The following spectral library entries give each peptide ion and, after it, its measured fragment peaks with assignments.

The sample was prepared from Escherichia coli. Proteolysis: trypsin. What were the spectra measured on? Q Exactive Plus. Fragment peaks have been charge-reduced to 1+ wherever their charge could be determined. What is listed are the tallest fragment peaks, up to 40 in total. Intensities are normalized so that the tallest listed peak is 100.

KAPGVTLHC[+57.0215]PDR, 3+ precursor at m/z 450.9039
110.072	15	H immonium
116.071	4	?
127.271	3	?
129.102	57	?
143.082	3	?
155.082	5	internal PG
155.117	6	?
158.489	4	?
161.092	8	?
171.076	4	?
175.119	16	y1
183.113	4	b2-NH3
183.150	3	?
200.139	3	b2
227.102	3	?
237.087	11	?
322.916	3	?
337.185	3	b4-NH3
363.021	5	?
364.024	14	?
387.200	8	y3
432.203	9	?
442.232	2	?
486.752	4	?
519.252	6	y9-NH3^2
522.729	3	?
547.231	25	y4
560.265	5	?
605.335	2	?
633.934	3	?
684.284	16	y5
689.306	9	?
786.351	13	?
786.357	54	?
898.415	3	y7
983.504	5	?
1035.502	6	?
1054.512	20	y9
1151.564	100	y10
1222.599	10	y11
ID confidence: high